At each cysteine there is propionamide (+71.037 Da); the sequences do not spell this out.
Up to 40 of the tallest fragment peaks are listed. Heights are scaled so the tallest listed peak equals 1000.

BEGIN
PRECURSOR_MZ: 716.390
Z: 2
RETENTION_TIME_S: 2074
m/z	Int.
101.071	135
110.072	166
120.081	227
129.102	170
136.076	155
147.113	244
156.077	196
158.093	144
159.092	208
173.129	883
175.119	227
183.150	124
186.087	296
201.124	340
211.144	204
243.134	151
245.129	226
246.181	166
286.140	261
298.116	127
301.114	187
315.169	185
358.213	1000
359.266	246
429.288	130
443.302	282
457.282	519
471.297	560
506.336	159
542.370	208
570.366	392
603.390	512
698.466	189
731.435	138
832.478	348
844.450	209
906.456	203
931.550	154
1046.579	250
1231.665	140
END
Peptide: SINADVTASAIELK
Chance of being right: 99%
Modifications: none
Chemical formula: C61H106N16O23
Theoretical neutral mass: 1430.7617 Da
Share of listed intensity explained: 36%
Bonds covered: 7 of 13
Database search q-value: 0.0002
Assigned peaks: y1-18 (129.102), y1 (147.113), a2 (173.129), b2 (201.124), int. ADV (286.140), int. NAD (301.114), b3 (315.169), y9-18^2 (457.282), y7 (731.435), y8 (832.478), y9 (931.550), y10 (1046.579), y12 (1231.665)

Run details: Digested with trypsin. The experiment used Q Exactive as its mass spectrometer.